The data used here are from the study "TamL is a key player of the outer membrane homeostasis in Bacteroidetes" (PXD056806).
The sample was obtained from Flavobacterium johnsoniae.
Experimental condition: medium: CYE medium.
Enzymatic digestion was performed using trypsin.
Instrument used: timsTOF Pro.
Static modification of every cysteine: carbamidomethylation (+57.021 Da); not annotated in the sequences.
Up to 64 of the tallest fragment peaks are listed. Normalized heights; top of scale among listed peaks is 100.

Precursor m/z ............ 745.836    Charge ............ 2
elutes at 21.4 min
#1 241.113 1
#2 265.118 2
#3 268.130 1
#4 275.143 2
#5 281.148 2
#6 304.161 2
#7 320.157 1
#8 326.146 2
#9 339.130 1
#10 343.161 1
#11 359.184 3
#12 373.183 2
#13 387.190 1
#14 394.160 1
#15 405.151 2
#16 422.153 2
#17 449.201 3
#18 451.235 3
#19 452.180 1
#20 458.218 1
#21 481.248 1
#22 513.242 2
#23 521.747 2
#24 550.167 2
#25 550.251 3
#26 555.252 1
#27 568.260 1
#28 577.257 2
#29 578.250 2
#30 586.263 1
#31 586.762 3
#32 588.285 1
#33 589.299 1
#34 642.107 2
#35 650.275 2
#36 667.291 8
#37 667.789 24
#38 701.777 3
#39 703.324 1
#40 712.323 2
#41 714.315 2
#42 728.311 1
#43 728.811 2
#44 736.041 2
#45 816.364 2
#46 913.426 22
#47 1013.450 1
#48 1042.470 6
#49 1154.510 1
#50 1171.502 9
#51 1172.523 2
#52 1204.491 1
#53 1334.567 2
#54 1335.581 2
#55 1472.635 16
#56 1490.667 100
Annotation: {"304.161": "y2", "451.235": "y3", "588.285": "y4", "816.364": "y6", "913.426": "y7", "1042.470": "y8", "521.747": "y8^2", "1171.502": "y9", "586.263": "y9^2", "1334.567": "y10", "667.789": "y10^2", "320.157": "b3", "449.201": "b4", "578.250": "b5", "577.257": "y9-H2O^2", "650.275": "b11-NH3^2", "550.251": "a5", "1490.667": "p", "326.146": "int PNN", "422.153": "int YEE", "1335.581": "y10 13C"}
Peptide candidates: {"GVYEEPNNHFER": "99%"}
Mods: none
Explained intensity: 71%
Bond coverage: 8 of 11
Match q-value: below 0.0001
From protein: Protein translocase subunit SecA (secA, A0A1M5JL05)
Protein positions: 907-918
Species: Flavobacterium johnsoniae